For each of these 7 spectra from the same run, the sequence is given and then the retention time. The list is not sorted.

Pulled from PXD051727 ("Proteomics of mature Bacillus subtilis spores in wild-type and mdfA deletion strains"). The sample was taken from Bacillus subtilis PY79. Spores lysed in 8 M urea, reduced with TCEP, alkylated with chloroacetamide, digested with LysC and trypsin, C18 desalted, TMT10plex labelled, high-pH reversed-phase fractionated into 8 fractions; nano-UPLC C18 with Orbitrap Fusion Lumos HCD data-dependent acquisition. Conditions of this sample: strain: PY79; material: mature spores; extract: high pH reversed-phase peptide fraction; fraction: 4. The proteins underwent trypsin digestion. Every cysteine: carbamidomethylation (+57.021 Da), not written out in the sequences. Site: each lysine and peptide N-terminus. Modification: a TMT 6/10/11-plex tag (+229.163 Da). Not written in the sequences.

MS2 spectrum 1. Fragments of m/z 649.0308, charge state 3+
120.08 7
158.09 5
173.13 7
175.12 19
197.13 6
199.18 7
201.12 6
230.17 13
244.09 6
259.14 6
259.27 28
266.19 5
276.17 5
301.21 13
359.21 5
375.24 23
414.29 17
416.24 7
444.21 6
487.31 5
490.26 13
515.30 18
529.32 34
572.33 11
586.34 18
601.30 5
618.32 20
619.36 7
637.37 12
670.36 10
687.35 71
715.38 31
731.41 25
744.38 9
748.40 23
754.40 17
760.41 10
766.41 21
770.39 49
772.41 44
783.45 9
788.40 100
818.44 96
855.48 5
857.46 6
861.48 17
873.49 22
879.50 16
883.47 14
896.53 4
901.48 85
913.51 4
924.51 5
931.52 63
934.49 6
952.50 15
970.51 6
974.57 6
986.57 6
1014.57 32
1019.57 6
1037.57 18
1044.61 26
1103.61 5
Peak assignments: 175.12 y1; 276.17 y2; 375.24 y3; 490.26 y4; 618.32 y5; 731.41 y6; 818.44 y7; 931.52 y8; 1044.61 y9; 359.21 b1; 416.24 b2; 515.30 b3; 572.33 b4; 687.35 b5; 788.40 b6; 901.48 b7; 1014.57 b8; 158.09 y1-17; 259.14 y2-17; 601.30 y5-17; 913.51 y8-18; 770.39 b6-18; 883.47 b7-18; 487.31 a3; 760.41 a6; 873.49 a7; 986.57 a8; 173.13 IS-28 internal; 201.12 IS internal; 244.09 QD internal; 444.21 SLQD internal; 230.17 intact tag
Best match: EGVGDTLLISLQDVTR
How sure: 99%
Elution time: 91.6 minutes

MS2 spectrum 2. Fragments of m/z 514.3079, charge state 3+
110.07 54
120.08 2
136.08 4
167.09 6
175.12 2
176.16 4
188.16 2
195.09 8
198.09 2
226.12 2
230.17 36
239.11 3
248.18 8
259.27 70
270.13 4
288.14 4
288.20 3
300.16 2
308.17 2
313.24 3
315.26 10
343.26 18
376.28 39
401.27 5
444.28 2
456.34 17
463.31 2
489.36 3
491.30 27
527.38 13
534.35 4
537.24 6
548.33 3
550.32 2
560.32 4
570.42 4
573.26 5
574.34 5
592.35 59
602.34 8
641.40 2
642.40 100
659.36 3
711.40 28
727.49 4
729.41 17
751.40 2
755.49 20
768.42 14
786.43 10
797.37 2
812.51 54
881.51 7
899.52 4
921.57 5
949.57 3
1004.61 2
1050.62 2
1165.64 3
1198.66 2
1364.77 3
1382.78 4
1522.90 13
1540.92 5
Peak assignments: 376.28 y1; 491.30 y2; 592.35 y3; 729.41 y4; 786.43 y5; 899.52 y6; 1198.66 y9; 343.26 b1; 456.34 b2; 527.38 b3; 642.40 b4; 755.49 b5; 812.51 b6; 949.57 b7; 1050.62 b8; 1165.64 b9; 574.34 y3-18; 711.40 y4-18; 768.42 y5-18; 881.51 y6-18; 315.26 a1; 727.49 a5; 921.57 a7; 1540.92 precursor; 167.09 GH-28 internal; 195.09 GH internal; 239.11 HT internal; 300.16 LAD internal; 308.17 LGH internal; 110.07 Imm-H; 230.17 intact tag
Best match: ILADLGHTDK
How sure: 99%
Elution time: 55.3 minutes

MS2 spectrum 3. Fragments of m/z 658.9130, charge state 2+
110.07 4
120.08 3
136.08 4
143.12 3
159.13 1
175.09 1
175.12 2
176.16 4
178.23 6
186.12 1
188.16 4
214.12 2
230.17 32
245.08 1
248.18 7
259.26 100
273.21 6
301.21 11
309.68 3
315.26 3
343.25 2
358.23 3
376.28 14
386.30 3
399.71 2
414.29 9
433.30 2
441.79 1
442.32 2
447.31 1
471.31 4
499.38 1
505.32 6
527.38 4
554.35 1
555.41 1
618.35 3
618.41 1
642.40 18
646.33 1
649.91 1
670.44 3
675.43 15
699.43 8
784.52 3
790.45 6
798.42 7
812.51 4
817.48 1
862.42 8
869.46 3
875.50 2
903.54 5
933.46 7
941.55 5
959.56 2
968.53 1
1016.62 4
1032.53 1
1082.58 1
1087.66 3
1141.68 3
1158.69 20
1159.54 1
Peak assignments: 376.28 y1; 505.32 y2; 618.41 y3; 675.43 y4; 790.45 y5; 903.54 y6; 1016.62 y7; 301.21 b1; 414.29 b2; 527.38 b3; 642.40 b4; 699.43 b5; 812.51 b6; 941.55 b7; 273.21 a1; 386.30 a2; 499.38 a3; 784.52 a6; 649.91 precursor-18(2+); 230.17 intact tag
Best match: ALLDGIEK
How sure: 99%
Elution time: 62.0 minutes

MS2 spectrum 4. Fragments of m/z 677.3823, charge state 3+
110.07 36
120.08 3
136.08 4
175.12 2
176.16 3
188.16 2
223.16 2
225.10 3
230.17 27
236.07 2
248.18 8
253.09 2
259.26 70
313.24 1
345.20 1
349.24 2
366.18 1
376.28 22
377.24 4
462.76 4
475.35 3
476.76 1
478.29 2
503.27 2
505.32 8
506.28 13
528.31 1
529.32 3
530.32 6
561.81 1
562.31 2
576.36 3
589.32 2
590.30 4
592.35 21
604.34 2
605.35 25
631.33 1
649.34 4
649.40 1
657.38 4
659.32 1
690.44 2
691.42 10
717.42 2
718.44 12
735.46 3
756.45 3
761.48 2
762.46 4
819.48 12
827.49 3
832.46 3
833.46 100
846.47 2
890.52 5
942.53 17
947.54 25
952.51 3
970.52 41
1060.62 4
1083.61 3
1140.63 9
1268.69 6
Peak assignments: 376.28 y1; 505.32 y2; 592.35 y3; 691.42 y4; 762.46 y5; 819.48 y6; 890.52 y7; 947.54 y8; 1060.62 y9; 377.24 b1; 506.28 b2; 605.35 b3; 718.44 b4; 833.46 b5; 970.52 b6; 1083.61 b7; 1140.63 b8; 1268.69 b10; 952.51 b6-18; 476.76 b6-18(2+); 561.81 b8-18(2+); 349.24 a1; 478.29 a2; 690.44 a4; 942.53 a6; 225.10 DH-28 internal; 253.09 DH internal; 366.18 IDH internal; 110.07 Imm-H; 120.08 Imm-F; 230.17 intact tag
Best match: FEVIDHIGAGAVSEK
How sure: 99%
Elution time: 67.1 minutes

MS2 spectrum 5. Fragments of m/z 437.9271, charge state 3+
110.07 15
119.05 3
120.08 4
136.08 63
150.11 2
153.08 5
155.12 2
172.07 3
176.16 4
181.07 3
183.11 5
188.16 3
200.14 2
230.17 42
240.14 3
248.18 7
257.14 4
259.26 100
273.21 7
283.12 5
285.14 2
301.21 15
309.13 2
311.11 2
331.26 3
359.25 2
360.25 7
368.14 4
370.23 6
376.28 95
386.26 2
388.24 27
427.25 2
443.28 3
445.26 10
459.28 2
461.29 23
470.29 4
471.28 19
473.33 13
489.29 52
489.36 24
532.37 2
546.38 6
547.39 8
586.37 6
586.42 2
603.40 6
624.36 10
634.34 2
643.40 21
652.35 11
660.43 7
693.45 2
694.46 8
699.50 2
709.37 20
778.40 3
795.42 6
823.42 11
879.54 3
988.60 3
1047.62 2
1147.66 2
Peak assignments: 376.28 y1; 489.36 y2; 603.40 y3; 660.43 y4; 301.21 b1; 388.24 b2; 489.29 b3; 652.35 b4; 709.37 b5; 823.42 b6; 359.25 y1-17; 586.37 y3-17; 643.40 y4-17; 370.23 b2-18; 471.28 b3-18; 634.34 b4-18; 273.21 a1; 360.25 a2; 461.29 a3; 624.36 a4; 795.42 a6; 172.07 GN internal; 136.08 Imm-Y; 230.17 intact tag
Best match: ASTYGNLK
How sure: 99%
Elution time: 34.9 minutes

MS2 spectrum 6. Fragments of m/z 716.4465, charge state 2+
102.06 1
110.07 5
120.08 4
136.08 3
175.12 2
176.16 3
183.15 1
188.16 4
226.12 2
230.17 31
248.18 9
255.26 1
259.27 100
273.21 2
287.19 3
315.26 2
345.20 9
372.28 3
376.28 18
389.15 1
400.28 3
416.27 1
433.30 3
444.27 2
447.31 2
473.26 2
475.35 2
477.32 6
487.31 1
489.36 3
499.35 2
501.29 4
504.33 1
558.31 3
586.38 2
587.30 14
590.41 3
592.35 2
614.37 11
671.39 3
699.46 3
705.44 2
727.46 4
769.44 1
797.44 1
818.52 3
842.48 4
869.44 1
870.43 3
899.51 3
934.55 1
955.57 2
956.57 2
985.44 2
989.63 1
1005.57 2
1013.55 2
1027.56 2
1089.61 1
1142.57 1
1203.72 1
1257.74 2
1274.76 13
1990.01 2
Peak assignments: 376.28 y1; 489.36 y2; 590.41 y3; 705.44 y4; 818.52 y5; 287.19 b1; 400.28 b2; 499.35 b3; 614.37 b4; 727.46 b5; 842.48 b6; 372.28 a2; 586.38 a4; 699.46 a5; 230.17 intact tag
Best match: GLVDIDTLK
How sure: 99%
Elution time: 69.2 minutes

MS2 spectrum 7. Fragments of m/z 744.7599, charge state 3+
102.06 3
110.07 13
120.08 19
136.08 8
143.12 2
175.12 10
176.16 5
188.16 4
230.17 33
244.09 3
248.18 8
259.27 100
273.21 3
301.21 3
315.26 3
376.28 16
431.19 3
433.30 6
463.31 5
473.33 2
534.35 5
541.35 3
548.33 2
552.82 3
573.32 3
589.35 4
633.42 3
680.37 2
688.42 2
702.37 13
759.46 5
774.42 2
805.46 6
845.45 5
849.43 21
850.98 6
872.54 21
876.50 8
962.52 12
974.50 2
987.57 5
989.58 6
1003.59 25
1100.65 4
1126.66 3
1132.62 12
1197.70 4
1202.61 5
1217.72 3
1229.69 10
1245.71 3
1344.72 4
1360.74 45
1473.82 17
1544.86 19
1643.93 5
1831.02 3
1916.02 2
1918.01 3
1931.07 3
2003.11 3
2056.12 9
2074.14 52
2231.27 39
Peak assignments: 175.12 y1; 589.35 y5; 688.42 y6; 759.46 y7; 872.54 y8; 987.57 y9; 1100.65 y10; 1229.69 y11; 1344.72 y12; 1831.02 y14; 301.21 b1; 1003.59 b5; 1245.71 b7; 1360.74 b8; 1473.82 b9; 1544.86 b10; 1643.93 b11; 850.98 b12(2+); 273.21 a1; 1217.72 a7; 102.06 Imm-E; 230.17 intact tag
Best match: ATKEDEIDLAVGIMLR
How sure: 99%
Elution time: 89.4 minutes